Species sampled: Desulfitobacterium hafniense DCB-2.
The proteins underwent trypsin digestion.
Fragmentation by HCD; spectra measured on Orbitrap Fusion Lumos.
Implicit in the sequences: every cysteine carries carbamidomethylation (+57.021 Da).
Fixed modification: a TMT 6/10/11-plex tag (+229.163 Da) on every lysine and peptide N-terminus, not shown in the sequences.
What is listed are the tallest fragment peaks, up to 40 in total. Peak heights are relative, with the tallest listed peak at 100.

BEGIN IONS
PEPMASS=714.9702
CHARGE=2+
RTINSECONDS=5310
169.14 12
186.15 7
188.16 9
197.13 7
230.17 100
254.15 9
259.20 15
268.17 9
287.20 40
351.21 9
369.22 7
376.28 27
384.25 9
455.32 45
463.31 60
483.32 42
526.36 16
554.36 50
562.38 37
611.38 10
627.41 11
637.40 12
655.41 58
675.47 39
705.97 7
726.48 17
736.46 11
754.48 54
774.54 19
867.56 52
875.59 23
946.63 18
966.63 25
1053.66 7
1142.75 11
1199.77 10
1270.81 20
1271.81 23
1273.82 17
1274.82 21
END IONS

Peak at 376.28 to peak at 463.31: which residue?
The distance between the peaks is 87.03, which fits the residue mass of serine (S), 87.03.

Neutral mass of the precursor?
Computed: 1427.926 Da. Method: (m/z − 1.00728) × 2.

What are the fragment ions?
y1 (376.28), y2 (463.31), y3 (562.38), y4 (675.47), y5 (774.54), y6 (875.59), y7 (946.63), y9 (1142.75), b1 (287.20), b2 (384.25), b3 (483.32), b4 (554.36), b5 (655.41), b6 (754.48), b7 (867.56), b8 (966.63), b9 (1053.66), b5-18 (637.40), b6-18 (736.46), a1 (259.20), a3 (455.32), a4 (526.36), a5 (627.41), a6 (726.48), precursor-18^2 (705.97), PV-28 internal (169.14), PV internal (197.13), PVA internal (268.17), PVAT internal (369.22), cleaved tag (230.17)

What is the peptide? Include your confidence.
GPVATVLVSK (confidence 99%)

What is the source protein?
Translation initiation factor IF-2 (infB, Q24UI6), residues 661 to 670.

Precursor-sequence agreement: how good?
The calculated m/z equals 714.9631; accordingly, the error equals +9.9 ppm.

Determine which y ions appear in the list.
y1, y2, y3, y4, y5, y6, y7 and y9.